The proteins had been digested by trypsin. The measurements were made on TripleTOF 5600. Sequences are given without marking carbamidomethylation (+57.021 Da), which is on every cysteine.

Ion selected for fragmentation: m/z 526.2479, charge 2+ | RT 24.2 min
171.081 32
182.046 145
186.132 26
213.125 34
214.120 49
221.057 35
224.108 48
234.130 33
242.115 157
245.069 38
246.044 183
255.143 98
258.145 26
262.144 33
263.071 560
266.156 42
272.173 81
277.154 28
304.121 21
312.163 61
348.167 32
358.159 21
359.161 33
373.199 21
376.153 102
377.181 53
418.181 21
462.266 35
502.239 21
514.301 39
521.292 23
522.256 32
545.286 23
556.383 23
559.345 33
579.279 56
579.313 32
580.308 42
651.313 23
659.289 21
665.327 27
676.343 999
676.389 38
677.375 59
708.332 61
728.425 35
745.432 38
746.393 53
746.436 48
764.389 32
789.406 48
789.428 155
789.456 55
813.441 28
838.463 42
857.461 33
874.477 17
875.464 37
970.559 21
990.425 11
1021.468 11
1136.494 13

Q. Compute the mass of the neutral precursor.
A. Applying (m/z − 1.00728) × 2 yields 1050.481 Da.

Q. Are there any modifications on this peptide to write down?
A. Yes. The peptide carries the following: oxidation on M2.

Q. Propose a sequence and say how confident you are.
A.
  DM[+15.9949]LPGSYPR (firm)

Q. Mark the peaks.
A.
  676.343 y6
  263.071 b2
  242.115 internal-PGS
  789.428 y7
  376.153 b3
  255.143 y2-NH3
  272.173 y2

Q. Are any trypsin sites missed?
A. The peptide contains none.

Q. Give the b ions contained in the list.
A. b2 and b3.

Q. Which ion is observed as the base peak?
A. Peak m/z 676.343 -> y6: the last 6 residues (PGSYPR), charge 1+.

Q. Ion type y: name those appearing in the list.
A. y2, y6 and y7.